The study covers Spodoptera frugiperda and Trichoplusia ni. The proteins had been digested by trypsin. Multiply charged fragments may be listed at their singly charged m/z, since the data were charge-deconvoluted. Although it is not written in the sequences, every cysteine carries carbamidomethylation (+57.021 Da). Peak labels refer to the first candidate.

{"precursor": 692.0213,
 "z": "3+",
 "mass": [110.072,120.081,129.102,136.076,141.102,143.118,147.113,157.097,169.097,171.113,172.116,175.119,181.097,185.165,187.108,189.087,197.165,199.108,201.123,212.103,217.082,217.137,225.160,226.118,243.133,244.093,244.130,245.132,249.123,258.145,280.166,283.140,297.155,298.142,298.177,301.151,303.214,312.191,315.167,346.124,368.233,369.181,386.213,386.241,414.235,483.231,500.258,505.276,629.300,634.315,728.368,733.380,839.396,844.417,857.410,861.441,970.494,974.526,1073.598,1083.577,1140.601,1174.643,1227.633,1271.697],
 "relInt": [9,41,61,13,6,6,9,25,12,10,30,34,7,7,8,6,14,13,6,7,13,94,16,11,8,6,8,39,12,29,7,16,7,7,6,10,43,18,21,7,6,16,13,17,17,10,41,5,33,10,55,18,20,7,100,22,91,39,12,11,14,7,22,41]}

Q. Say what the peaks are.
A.
mz,ion
175.119,y1
303.214,y2
505.276,y4
634.315,y5
733.380,y6
861.441,y7
974.526,y8
1073.598,y9
1174.643,y10
1271.697,y11
245.132,b2
844.417,y7-NH3
857.410,y15-NH3^2
217.137,a2
280.166,PTV-H2O internal
298.177,PTV internal
346.124,SEE internal

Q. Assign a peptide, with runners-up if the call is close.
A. {"MLVSEENPTVIQVESDKR": 0.99}

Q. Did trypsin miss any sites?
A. 1 (after K17).